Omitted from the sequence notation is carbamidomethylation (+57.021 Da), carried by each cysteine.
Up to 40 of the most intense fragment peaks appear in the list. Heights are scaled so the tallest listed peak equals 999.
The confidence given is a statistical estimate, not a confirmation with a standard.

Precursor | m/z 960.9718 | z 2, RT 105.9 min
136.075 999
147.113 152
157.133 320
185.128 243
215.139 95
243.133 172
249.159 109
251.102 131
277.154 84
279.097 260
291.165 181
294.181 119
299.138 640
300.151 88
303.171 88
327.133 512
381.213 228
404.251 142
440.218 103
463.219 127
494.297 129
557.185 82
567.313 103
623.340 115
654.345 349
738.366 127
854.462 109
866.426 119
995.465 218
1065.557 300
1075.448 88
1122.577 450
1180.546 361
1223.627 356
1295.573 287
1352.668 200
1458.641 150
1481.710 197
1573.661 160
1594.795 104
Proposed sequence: YYLEETGPNSISYLGSK
Probability correct: 0.90
Runners-up: none
Formula: C87H129N19O30
Theoretical neutral mass: 1919.9153 Da
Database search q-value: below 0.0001
From protein: Malonyl-CoA decarboxylase, mitochondrial (Mlycd, Q99J39)
Position in protein: 455-471
Species: Mus musculus
Interpreted peaks: y1 +K at 147.113, y3 +GS at 291.165, y4 +L at 404.251, y5 +Y at 567.313, y6 +S at 654.345, y8 +SI at 854.462, y10 +PN at 1065.557, y11 +G at 1122.577, y12 +T at 1223.627, y13 +E at 1352.668, y14 +E at 1481.710, y15 +L at 1594.795, b2 +YY at 327.133, b3 +L at 440.218, a2 at 299.138, int(LE-CO) at 215.139, int(LE) at 243.133, int(YL-CO) at 249.159, int(SY) at 251.102, int(YL) at 277.154, immonium Y at 136.075
Looks chimeric with: ALYDYDGQEQDELSFK (2+, m/z 960.93): b2 at 185.128, y2 at 294.181, y3 at 381.213, b4 at 463.219, y4 at 494.297, y5 at 623.340, y6 at 738.366, y7 at 866.426, y8 at 995.465, y10 at 1180.546, y11 at 1295.573, y12 at 1458.641, y13 at 1573.661

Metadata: The sample analysed here came from Mus musculus. The sample: genotype: wild type. Digestion of the proteins employed trypsin. Setup: Q Exactive Plus, HCD.